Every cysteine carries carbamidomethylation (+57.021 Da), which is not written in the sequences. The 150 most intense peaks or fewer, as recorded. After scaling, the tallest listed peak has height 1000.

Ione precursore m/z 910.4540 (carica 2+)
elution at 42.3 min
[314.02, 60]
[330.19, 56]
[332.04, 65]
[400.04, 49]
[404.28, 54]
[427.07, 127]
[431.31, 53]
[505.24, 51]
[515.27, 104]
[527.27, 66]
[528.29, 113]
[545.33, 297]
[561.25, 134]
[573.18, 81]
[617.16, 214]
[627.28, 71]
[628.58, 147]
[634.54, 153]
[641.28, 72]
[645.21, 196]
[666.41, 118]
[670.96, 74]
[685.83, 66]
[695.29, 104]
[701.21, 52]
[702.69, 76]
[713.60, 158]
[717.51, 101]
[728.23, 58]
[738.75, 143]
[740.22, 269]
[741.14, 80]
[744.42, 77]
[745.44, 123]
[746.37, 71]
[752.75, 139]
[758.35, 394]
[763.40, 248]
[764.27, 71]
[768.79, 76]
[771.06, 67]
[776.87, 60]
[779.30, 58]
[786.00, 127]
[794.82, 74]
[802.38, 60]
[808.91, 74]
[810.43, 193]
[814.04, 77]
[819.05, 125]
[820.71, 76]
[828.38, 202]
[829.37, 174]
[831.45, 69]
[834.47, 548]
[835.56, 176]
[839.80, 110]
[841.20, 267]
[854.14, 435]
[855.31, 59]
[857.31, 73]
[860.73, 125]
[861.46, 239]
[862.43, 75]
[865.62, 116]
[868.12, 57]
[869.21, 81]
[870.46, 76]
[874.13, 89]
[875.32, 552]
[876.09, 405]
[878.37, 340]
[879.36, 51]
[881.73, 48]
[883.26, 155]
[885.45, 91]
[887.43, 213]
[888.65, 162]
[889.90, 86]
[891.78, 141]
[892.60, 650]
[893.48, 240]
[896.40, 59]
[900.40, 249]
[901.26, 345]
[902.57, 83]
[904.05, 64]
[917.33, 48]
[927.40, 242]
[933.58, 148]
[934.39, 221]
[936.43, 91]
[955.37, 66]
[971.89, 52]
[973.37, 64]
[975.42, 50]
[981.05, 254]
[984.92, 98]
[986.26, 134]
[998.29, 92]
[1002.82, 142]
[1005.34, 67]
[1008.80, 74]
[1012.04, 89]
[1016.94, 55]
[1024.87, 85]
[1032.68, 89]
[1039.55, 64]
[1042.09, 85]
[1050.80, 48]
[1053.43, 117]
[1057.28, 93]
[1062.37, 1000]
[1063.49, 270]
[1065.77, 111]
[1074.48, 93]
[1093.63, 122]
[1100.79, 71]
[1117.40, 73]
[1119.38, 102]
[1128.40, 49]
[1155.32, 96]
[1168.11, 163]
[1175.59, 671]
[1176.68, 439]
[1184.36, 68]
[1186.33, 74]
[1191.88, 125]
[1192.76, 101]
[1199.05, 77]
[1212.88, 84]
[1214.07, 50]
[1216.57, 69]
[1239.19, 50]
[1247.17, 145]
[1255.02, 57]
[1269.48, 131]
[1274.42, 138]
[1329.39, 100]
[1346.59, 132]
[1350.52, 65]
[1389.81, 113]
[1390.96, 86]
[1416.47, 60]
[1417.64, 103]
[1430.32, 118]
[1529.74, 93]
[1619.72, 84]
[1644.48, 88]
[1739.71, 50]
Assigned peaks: 404.28 -> y4 | 431.31 -> b4 | 528.29 -> b5-H2O | 627.28 -> b6-H2O | 645.21 -> b6 | 758.35 -> b7 | 763.40 -> y7 | 764.27 -> y7 iso1 | 810.43 -> y15²⁺ | 834.47 -> y8 | 835.56 -> y8 iso1 | 887.43 -> b8 | 901.26 -> prec-H2O²⁺ | 933.58 -> y9 | 1039.55 -> b10-H2O | 1062.37 -> y10 | 1063.49 -> y10 iso1 | 1175.59 -> y11 | 1176.68 -> y11 iso1 | 1389.81 -> y13 | 1390.96 -> y13 iso1 | 1529.74 -> b14 | 1619.72 -> y15
Ranked matches: {"VTN[+0.9840]DDVIEVAEMVLSGK": 0.98}
PTMs: deamidation on N3; Elemental formula: C77H130N18O30S; Calculated monoisotopic mass: 1818.8921 Da; Mass error: +0.7 ppm; Backbone bonds with an ion: 9 of 16; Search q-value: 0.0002; Taxon: Eubacterium limosum; Order not shown by the fragments: V1-T2, N3-D4, D5-V6, E11-V13, S15-K17

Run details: The sample under study is from Eubacterium limosum. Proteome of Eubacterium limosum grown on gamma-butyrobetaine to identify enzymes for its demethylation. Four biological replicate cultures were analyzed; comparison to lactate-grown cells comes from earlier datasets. Experimental condition: strain: ATCC 8486; genome: CP019962.1; material: cells; treatment: gamma-butyrobetaine as growth substrate; dose: 50 mM; medium: defined anaerobic low salt medium. Enzyme used for proteolysis: trypsin. Mass spectrometer: Orbitrap Fusion. Expect fragment mass errors of up to 0.5 m/z.